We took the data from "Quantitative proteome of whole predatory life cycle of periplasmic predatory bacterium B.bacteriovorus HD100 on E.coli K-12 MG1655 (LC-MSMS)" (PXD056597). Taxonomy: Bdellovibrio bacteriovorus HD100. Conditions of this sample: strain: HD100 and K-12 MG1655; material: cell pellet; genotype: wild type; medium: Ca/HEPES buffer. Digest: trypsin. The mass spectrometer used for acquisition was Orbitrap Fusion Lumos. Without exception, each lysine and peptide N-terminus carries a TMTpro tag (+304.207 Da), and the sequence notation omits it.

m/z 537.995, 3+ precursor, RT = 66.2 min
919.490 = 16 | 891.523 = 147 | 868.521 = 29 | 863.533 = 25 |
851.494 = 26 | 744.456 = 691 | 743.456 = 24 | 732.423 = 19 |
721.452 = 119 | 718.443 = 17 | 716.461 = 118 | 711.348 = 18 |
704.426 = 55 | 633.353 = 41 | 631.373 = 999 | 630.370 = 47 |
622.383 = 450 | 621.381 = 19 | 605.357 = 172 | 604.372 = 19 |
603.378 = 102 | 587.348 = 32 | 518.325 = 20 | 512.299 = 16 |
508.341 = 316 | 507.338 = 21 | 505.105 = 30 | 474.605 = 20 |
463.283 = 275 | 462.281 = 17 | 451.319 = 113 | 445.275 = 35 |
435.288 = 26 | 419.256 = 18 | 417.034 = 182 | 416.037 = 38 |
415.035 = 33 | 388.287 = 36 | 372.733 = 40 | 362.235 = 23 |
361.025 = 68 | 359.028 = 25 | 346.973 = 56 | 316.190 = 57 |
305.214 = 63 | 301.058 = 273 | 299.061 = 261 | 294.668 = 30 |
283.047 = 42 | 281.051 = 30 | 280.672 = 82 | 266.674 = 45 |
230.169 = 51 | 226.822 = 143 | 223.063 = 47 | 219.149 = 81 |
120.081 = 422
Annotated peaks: 451.319: y1; 508.341: y2; 622.383: y3; 721.452: y4; 868.521: y5; 362.235: b1; 463.283: b2; 631.373: b4; 744.456: b5; 891.523: b6; 604.372: y3-H2O; 605.357: y3-NH3; 704.426: y4-NH3; 851.494: y5-NH3; 445.275: b2-H2O; 435.288: a2; 603.378: a4; 716.461: a5; 863.533: a6; 120.081: Imm-F; 305.214: whole tag
Leading candidate: GTPAIFVNGK, 99%
PTMs: only the fixed ones
Theoretical neutral mass: 1610.9641 Da
Intensity explained: 68%
Bond coverage: 8 of 9
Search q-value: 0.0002
Source protein: Thiol:disulfide interchange protein dsbA (dsbA, Q6MLA8)
Position in protein: 373-382
Organism: Bdellovibrio bacteriovorus
Measured neutral mass: 1610.963 Da